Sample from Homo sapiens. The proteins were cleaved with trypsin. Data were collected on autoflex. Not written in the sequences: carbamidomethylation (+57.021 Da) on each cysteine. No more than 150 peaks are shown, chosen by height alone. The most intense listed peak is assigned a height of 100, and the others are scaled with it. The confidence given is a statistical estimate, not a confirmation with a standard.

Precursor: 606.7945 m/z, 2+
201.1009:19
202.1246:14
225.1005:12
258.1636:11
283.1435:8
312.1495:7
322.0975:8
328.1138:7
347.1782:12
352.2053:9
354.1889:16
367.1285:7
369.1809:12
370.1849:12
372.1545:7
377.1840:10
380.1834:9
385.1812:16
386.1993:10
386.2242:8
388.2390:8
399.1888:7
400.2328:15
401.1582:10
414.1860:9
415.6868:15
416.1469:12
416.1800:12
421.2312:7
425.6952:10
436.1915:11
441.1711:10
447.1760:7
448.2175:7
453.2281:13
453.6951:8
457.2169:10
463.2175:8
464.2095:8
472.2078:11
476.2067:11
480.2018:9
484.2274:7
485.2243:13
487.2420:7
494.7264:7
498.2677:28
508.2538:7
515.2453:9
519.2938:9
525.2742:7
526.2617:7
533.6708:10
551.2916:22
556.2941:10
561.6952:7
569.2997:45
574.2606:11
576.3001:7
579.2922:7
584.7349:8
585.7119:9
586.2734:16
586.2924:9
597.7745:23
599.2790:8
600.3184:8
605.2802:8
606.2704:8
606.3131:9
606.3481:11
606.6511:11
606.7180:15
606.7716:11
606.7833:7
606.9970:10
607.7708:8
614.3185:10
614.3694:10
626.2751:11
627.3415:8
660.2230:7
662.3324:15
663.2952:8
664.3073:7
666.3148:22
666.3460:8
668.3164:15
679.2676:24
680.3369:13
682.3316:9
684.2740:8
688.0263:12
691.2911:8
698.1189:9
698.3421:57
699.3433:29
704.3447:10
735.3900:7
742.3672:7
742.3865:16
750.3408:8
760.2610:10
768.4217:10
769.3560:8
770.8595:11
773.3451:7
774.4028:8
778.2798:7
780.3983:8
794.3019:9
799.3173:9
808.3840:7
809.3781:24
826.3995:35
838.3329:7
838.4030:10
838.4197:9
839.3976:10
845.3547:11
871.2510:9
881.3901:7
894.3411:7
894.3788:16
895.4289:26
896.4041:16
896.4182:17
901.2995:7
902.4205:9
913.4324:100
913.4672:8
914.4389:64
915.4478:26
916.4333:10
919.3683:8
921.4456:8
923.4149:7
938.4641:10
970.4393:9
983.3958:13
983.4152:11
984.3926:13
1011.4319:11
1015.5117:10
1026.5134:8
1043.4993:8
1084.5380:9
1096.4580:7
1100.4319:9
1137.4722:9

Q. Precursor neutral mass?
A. 1211.574 Da, from (m/z − 1.00728) × 2.

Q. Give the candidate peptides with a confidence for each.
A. EGISQEALHTQ 99%

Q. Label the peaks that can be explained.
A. y3 (385.18), y4 (498.27), y5 (569.30), y6 (698.34), y7 (826.40), y8 (913.43), y8²⁺ (457.22), y9 (1026.51), b5 (515.25), y5-H2O (551.29), y6-H2O (680.34), y7-H2O (808.38), y7-NH3 (809.38), y8-H2O (895.43), y8-NH3 (896.40), y8-H2O²⁺ (448.22), b6-H2O (626.28), GISQ internal (386.20), y6 M+1 (699.34), y8 M+1 (914.44), y8 M+2 (915.45)

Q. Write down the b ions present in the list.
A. b5.

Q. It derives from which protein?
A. Talin-1 (TLN1, Q9Y490), residues 1691 to 1701.

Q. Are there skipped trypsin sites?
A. The peptide contains none.